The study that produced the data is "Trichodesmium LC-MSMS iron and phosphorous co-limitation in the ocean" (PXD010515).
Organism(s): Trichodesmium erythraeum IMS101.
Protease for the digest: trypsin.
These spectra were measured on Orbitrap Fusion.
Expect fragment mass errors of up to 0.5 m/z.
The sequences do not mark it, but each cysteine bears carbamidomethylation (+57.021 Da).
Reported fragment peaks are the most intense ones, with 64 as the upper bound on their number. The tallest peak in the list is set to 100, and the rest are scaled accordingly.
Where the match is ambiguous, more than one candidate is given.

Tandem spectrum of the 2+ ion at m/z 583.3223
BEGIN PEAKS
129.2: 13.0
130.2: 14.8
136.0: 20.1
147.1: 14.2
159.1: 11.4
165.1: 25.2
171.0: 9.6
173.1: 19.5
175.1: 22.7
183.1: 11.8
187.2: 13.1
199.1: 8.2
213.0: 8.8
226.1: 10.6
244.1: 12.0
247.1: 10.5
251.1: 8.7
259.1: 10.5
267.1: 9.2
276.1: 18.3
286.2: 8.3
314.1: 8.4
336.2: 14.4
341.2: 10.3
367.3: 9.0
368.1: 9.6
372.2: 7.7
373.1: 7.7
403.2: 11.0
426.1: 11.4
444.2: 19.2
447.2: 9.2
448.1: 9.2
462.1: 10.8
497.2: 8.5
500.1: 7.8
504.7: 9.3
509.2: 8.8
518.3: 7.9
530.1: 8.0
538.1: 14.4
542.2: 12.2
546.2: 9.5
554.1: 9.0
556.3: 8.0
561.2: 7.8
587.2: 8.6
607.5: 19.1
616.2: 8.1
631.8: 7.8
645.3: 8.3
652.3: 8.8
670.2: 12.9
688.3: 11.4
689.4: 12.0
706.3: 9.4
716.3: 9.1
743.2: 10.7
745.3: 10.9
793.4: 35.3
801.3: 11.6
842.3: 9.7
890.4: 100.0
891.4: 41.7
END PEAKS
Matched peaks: 175.1 y1 +R; 444.2 y4 +GVL; 706.3 y6 +VY; 793.4 y7 +S; 890.4 y8 +P; 276.1 b2 +FQ; 373.1 b3 +P; 689.4 y6-NH3; 259.1 b2-NH3; 542.2 b5-NH3; 136.0 Imm-Y; 891.4 y8 isotope
Peptide: FQPSVYGVLR - confident
PTMs: none
Calculated monoisotopic mass: 1164.6291 Da
Mass error: +0.8 ppm
Protein: ATPase AAA-2 (Tery_3151, Q10ZP3)
Position in protein: 563-572
Measured neutral mass: 1164.630 Da
Residues whose order the peaks leave open: F1-Q2, V5-Y6, G7-L9